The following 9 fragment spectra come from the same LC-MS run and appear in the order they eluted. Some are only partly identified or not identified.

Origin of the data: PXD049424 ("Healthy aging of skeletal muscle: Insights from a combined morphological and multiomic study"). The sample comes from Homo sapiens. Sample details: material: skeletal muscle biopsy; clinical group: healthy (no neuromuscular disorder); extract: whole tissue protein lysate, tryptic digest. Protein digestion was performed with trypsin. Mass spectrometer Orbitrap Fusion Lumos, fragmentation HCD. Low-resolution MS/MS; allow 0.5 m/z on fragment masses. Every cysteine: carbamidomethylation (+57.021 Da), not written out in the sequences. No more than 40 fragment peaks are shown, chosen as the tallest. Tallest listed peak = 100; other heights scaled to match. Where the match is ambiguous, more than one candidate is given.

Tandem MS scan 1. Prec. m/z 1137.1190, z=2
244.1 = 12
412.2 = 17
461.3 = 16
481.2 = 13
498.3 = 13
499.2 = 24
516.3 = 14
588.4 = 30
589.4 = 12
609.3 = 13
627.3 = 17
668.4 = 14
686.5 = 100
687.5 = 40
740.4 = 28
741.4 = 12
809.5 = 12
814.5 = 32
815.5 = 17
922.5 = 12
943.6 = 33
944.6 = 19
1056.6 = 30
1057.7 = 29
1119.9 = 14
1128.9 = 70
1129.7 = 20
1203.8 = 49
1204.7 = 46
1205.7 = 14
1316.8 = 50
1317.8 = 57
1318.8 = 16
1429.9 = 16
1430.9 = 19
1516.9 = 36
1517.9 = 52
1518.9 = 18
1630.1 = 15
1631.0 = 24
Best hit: QN[Deamidated]ANSQLSILFIEKPQGGTVK (moderate); Q[Deamidated]NANSQLSILFIEKPQGGTVK (very weak); QNAN[Deamidated]SQLSILFIEKPQGGTVK (very weak)
The fragments leave the site open.
Explained peaks (first sequence): 244.1 b2, 412.2 b4-NH3, 461.3 y5, 498.3 b5-H2O, 499.2 b5-NH3, 516.3 b5, 589.4 y6, 627.3 b6-NH3, 668.4 y7-H2O, 686.5 y7, 687.5 y7 isotope, 740.4 b7-NH3, 741.4 b7-NH3 isotope, 814.5 y8, 943.6 y9, 944.6 y9 isotope, 1056.6 y10, 1203.8 y11, 1204.7 y11 isotope, 1316.8 y12, 1429.9 y13, 1516.9 y14, 1630.1 y15

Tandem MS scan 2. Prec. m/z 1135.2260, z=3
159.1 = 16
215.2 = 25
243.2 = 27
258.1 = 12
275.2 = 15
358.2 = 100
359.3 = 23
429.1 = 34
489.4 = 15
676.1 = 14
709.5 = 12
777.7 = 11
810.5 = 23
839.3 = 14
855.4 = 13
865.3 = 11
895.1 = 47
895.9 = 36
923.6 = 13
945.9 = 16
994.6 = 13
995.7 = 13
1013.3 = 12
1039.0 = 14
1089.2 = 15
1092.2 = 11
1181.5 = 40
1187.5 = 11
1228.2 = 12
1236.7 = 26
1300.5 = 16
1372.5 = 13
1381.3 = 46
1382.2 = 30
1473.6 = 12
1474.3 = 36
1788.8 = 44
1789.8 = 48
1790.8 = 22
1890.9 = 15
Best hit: IEDVWGENVALTWTPPKDDGN[Deamidated]AAITGYTIQK (very weak); IEDVWGEN[Deamidated]VALTWTPPKDDGNAAITGYTIQK (very weak)
The fragments leave the site open.
Explained peaks (first sequence): 159.1 Imm-W, 215.2 a2, 243.2 b2, 258.1 y2-NH3, 275.2 y2, 358.2 b3, 359.3 b3 isotope, 489.4 y4, 709.5 y6, 810.5 y7, 895.1 y17 2+, 923.6 y8, 945.9 y18 2+, 994.6 y9, 1039.0 y19 2+, 1181.5 y22 2+, 1381.3 y26 2+, 1474.3 y27 2+, 1890.9 y18

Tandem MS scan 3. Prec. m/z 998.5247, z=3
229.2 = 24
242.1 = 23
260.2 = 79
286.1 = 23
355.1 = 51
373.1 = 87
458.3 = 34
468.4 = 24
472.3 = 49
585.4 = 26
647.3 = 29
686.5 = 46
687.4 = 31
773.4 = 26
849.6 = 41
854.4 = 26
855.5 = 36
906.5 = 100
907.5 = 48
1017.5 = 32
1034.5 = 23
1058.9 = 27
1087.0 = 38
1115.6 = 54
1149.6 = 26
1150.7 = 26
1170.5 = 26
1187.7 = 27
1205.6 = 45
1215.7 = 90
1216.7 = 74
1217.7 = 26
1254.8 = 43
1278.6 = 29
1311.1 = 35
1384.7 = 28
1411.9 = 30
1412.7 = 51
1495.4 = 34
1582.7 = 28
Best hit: IDGSLVIRPYTPVTSDEDQGYVDLVIK isolated at M+1 (moderate)
Explained peaks: 229.2 b2, 242.1 y2-H2O, 260.2 y2, 286.1 b3, 355.1 b4-H2O, 373.1 b4, 468.4 b5-H2O, 472.3 y4, 585.4 b6, 686.5 y6, 849.6 y7, 854.4 b8, 906.5 y8, 907.5 y8 isotope, 1034.5 y9, 1149.6 y10, 1187.7 a11, 1215.7 b11, 1216.7 b11 isotope, 1278.6 y11, 1311.1 y23 2+, 1411.9 b13

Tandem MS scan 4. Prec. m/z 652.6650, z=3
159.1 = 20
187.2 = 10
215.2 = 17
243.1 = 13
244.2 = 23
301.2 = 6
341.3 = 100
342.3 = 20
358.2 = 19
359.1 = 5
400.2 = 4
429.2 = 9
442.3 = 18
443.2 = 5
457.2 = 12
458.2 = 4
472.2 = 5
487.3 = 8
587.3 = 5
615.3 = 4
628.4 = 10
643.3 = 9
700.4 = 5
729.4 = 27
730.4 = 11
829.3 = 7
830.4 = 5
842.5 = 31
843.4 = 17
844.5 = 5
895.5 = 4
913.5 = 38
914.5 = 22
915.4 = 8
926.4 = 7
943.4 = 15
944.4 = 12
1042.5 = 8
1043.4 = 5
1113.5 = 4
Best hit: IEDVWGENVALTWTPPK isolated at M+1 (weak); IEDVWGEN[Deamidated]VALTWTPPK (very weak)
A deamidated peptide is hard to tell from a heavier isotope of the unmodified one.
Explained peaks (first sequence): 159.1 Imm-W, 215.2 a2, 243.1 b2, 244.2 y2, 341.3 y3, 358.2 b3, 359.1 b3 isotope, 429.2 a4, 442.3 y4, 443.2 y4 isotope, 457.2 b4 or y8 2+, 472.2 b8 2+, 615.3 a5, 628.4 y5, 643.3 b5, 700.4 b6, 729.4 y6, 730.4 y6 isotope, 829.3 b7, 842.5 y7, 843.4 y7 isotope, 895.5 y8-H2O, 913.5 y8, 914.5 y8 isotope, 926.4 b8-NH3, 943.4 b8, 944.4 b8 isotope, 1042.5 b9, 1043.4 b9 isotope, 1113.5 b10

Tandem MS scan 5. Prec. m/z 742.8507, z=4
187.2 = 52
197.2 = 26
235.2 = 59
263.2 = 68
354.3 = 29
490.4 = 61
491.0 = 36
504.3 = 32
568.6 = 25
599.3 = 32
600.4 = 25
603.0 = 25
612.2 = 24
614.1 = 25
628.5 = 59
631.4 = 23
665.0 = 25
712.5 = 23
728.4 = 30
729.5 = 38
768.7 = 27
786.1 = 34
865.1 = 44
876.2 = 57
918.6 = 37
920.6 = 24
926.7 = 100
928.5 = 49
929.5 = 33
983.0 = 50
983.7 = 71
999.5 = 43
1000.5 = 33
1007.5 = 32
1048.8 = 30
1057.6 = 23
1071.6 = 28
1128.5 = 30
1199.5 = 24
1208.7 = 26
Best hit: QLDHEKSELQTSLEEAEASLEHEEGK isolated at M+2 (weak); Q[Deamidated]LDHEKSELQTSLEEAEASLEHEEGK isolated at M+1 (very weak); QLDHEKSELQ[Deamidated]TSLEEAEASLEHEEGK isolated at M+1 (very weak)
A deamidated peptide is hard to tell from a heavier isotope of the unmodified one.
Explained peaks (first sequence): 187.2 y2-NH3, 504.3 b13 3+, 599.3 y5, 665.0 y12 2+, 728.4 y6, 729.5 y13 2+, 786.1 y14 2+, 928.5 y8, 929.5 y8 isotope, 999.5 y9, 1000.5 y9 isotope, 1128.5 y10, 1199.5 y11, 1208.7 b10

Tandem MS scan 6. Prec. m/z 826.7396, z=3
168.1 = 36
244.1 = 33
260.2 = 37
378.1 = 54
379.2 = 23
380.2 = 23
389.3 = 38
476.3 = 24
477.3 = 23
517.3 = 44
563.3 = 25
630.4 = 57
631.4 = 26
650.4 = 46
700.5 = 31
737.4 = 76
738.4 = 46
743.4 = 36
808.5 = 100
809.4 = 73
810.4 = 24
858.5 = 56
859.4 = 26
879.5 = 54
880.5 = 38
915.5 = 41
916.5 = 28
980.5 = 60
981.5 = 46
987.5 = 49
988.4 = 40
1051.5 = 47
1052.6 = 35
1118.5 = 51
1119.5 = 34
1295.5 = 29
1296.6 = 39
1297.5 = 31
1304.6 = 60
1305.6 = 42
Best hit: KLETDISQMQGEMEDILQEAR[Methyl] (moderate); KLETDISQMQGEMEDILQE[Methyl]AR (very weak)
The fragments leave the site open.
Explained peaks (first sequence): 260.2 y2, 389.3 y3, 517.3 y4, 630.4 y5, 631.4 y5 isotope, 700.5 b6, 737.4 b13-H2O 2+, 743.4 y6, 858.5 y7, 859.4 y7 isotope, 915.5 b8, 916.5 b8 isotope, 987.5 y8, 1118.5 y9, 1119.5 y9 isotope, 1304.6 y11, 1305.6 y11 isotope

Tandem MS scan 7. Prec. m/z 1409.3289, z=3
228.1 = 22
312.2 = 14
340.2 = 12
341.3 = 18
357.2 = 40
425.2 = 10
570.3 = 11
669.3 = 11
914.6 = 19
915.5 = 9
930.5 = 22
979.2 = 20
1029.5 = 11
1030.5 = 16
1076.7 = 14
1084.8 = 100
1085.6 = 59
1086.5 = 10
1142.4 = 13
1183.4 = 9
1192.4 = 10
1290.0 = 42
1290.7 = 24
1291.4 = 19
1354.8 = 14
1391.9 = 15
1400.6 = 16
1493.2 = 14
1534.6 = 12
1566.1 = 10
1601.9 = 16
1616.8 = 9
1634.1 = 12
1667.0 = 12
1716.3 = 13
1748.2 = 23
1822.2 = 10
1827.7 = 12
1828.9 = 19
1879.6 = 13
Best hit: LNEIDFYEAFM[Oxidation]EEPVTIPDKPN[Deamidated]SEEEIVNFVEEHR (strong)
Explained peaks: 228.1 b2, 312.2 y2, 340.2 b3-NH3, 357.2 b3, 570.3 y4, 669.3 y5, 930.5 y7, 979.2 y16 2+, 1029.5 y8 or b17 2+, 1084.8 y18 2+, 1192.4 y20 2+, 1290.0 y22 2+, 1354.8 y23 2+, 1400.6 y11, 1566.1 y26 2+, 1601.9 y27 2+, 1616.8 y13, 1748.2 y29 2+, 1828.9 y15 or b31 2+

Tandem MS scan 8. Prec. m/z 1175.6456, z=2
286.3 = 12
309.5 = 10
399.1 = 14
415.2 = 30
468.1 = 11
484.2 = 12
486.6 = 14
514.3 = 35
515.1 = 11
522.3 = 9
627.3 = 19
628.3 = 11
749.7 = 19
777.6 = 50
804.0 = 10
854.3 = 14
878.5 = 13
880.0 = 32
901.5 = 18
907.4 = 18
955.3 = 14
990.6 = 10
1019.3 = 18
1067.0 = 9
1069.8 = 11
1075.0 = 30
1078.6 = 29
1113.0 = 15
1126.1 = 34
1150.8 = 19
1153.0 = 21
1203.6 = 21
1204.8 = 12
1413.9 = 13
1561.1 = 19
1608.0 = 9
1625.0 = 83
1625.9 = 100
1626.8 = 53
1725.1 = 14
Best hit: DGLEVIVPNPITILVPSTGYPR (strong)
Explained peaks: 286.3 b3, 415.2 b4, 514.3 b5, 515.1 b5 isotope, 627.3 b6, 777.6 y7, 804.0 y15-H2O 2+, 1203.6 y11, 1204.8 y11 isotope, 1413.9 y13, 1608.0 y15-NH3, 1625.0 y15, 1625.9 y15 isotope

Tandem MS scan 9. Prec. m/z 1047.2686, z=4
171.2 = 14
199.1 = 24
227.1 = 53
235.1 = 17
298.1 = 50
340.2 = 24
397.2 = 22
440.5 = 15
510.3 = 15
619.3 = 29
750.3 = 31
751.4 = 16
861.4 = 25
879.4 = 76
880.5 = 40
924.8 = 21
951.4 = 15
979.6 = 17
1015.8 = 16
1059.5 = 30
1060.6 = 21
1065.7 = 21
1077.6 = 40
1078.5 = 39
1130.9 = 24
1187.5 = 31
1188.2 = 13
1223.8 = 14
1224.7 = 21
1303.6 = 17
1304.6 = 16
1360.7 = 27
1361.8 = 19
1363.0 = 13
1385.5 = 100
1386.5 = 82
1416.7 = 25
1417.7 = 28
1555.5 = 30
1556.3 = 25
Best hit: HPAELAMEPTPELPAEVLMVEVEN[Deamidated]VVHEDFQVTEEVK (weak); HPAELAMEPTPELPAEVLMVEVENVVHEDFQVTEEVK isolated at M+1 (very weak)
Explained peaks (first sequence): 235.1 b2, 440.5 b8 2+, 619.3 b6, 750.3 b7, 751.4 b7 isotope, 861.4 b8-H2O, 879.4 b8, 880.5 b8 isotope, 951.4 y16 2+, 979.6 y8, 1059.5 b10-H2O, 1060.6 b10-H2O isotope, 1065.7 y18 2+, 1077.6 b10, 1130.9 y19 2+, 1187.5 y20 2+, 1303.6 b12, 1304.6 b12 isotope, 1360.7 y11, 1361.8 y11 isotope, 1385.5 y24 2+, 1416.7 b13, 1555.5 y27 2+